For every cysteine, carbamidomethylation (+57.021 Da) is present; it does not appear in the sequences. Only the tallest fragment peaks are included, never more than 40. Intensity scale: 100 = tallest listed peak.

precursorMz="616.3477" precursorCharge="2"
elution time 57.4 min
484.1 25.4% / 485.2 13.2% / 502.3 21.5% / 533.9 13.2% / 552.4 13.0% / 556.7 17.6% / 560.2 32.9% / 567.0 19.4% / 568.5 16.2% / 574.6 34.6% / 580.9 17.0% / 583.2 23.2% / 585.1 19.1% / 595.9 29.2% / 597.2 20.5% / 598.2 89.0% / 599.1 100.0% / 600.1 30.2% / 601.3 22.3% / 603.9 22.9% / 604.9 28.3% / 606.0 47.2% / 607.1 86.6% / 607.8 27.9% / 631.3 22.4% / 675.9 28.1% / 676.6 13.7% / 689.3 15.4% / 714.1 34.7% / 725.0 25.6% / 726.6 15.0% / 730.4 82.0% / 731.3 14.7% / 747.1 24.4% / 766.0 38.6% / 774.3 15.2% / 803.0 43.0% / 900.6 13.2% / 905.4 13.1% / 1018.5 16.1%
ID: SLTSIVADAVQK
Estimated probability: 90%
PTMs: none; Calculated monoisotopic mass: 1230.6820 Da; Mass error: -0.9 ppm; Matched intensity: 24%; Cleavages seen: 3 of 11; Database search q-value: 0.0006; Order not shown by the fragments: S1-I5, D8-K12
Matched peaks:
607.1  precursor-H2O(2+)
730.4  y7
560.2  y5
631.3  y6
601.3  b6
502.3  b5
731.3  y7 iso1

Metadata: Digestion protease: trypsin. Ions fragmented via CID. The fragment scans are low resolution (about ±0.5 m/z).